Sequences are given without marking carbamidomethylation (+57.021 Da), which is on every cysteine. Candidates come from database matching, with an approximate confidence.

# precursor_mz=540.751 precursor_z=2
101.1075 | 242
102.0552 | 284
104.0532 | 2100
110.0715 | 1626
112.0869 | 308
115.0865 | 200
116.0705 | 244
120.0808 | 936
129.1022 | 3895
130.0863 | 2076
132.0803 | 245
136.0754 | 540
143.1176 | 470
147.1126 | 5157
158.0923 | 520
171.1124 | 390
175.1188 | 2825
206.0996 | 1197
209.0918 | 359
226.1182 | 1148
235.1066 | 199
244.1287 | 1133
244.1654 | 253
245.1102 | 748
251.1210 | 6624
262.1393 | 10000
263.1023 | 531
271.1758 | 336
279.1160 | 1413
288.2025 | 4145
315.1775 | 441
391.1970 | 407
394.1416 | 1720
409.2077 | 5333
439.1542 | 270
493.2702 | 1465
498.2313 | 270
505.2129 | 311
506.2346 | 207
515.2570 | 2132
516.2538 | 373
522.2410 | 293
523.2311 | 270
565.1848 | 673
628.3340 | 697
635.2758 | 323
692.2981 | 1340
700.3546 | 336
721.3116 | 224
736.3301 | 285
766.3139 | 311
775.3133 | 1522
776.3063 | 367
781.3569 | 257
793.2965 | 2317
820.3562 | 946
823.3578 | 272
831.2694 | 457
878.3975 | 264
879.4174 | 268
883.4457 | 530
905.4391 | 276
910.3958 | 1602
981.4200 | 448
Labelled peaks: 175.1188 -> y(1) +R; 506.2346 -> y(4) +AEM; 635.2758 -> y(5) +E; 736.3301 -> y(6) +T; 823.3578 -> y(7) +S; 910.3958 -> y(8) +S; 981.4200 -> y(9) +A; 171.1124 -> b(2) +VA; 158.0923 -> y(1)-NH3; 143.1176 -> a(2); 102.0552 -> immonium E; 104.0532 -> immonium M; 112.0869 -> immonium R-NH3
Best match: VASSTEAEMR 0.85
PTMs: none
Elemental formula: C42H73N13O18S
Monoisotopic mass: 1079.4917 Da
Matched intensity: 13%
Bonds covered: 7 of 9
Species: Mus musculus
Observed mass: 1079.487 Da
Cleavage: one end was not made by the enzyme

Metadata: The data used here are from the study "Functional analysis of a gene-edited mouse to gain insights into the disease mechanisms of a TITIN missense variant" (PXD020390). This one is from Mus musculus. Sample conditions: material: heart. The proteins were cleaved with trypsin. The instrument in this experiment was Q Exactive.